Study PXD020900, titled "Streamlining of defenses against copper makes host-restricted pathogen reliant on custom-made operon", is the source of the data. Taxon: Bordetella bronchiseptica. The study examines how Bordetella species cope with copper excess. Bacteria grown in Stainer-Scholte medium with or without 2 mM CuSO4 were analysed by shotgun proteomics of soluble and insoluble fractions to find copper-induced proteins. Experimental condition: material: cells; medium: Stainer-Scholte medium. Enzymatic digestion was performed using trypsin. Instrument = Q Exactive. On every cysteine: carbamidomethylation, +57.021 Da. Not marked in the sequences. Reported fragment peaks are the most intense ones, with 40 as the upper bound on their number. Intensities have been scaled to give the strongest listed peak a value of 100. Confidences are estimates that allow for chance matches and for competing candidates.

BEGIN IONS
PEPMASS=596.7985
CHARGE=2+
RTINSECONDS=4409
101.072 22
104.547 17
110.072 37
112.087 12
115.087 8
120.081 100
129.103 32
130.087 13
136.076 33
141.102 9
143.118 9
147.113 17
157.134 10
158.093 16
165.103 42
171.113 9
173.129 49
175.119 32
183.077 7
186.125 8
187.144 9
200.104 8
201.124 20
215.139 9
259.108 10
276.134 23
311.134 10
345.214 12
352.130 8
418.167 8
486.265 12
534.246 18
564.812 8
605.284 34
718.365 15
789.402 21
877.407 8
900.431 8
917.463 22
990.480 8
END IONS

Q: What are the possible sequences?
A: FQQALAGACAR
Confidence in the match: near certain, 99%

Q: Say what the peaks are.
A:
101.07: Q immonium
112.09: R-NH3 immonium
120.08: F immonium
158.09: y1-NH3
175.12: y1
200.10: internal-AGA
259.11: b2-NH3
276.13: b2
534.25: y5
605.28: y6
718.37: y7
789.40: y8
900.43: y9-NH3
917.46: y9